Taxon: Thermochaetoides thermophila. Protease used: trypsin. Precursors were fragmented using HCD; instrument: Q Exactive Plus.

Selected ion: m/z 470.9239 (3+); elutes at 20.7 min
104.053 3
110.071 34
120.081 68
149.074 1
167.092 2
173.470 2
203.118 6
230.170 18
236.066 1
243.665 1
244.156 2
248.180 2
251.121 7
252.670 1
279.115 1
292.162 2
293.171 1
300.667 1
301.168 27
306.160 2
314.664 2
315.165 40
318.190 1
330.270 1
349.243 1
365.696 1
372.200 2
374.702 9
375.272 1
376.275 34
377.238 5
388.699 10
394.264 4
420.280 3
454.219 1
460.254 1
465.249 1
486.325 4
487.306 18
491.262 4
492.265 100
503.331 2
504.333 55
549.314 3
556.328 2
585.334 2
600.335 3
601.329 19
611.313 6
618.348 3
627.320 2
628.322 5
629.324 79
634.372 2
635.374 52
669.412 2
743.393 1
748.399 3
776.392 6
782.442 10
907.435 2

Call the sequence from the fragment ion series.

For precursor m/z 470.9239 and charge 3+: neutral mass 1409.750 Da.

With water plus a proton (19.018) as the starting point, the y ladder from the C-terminus reads:
y1 376.275: +357.257 = K(+229.16)
y2 504.333: +128.058 = Q
y3 635.374: +131.041 = M
y4 782.442: +147.068 = F
Taking the last y ion from MH+ leaves 628.32 = an unresolved gap

b ions read from the N-terminal end; the starting point is a proton (1.007):
b1 377.238: +376.231 = F with the terminal +229.16
b2 492.265: +115.027 = D
b3 629.324: +137.059 = H
b4 776.392: +147.068 = F
b5 907.435: +131.043 = M
Interval from the last b ion to the full peptide (MH+ less H2O): 485.31 = a gap, perhaps K(+229.16) + Q

Answer: the peptide is [TMT6plex]-FDHFMQK[TMT6plex], with calculated mass 1409.753 Da.

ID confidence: 99%
Fragment assignments:
- y1, 376.28
- y2, 504.33
- y2^2, 252.67
- y3, 635.37
- y3^2, 318.19
- y4, 782.44
- y5^2, 460.25
- b1, 377.24
- b2, 492.27
- b3, 629.32
- b3^2, 315.17
- b4, 776.39
- b4^2, 388.70
- b5, 907.44
- b5^2, 454.22
- y2-18, 486.33
- y2-17, 487.31
- y2-17^2, 244.16
- y3-17, 618.35
- b3-18, 611.31
- b3-18^2, 306.16
- a1, 349.24
- a3, 601.33
- a4, 748.40
- parent-17^3, 465.25
- FM-28 internal, 251.12
- FM internal, 279.12
- imm M, 104.05
- imm H, 110.07
- imm F, 120.08
- tag ion, 230.17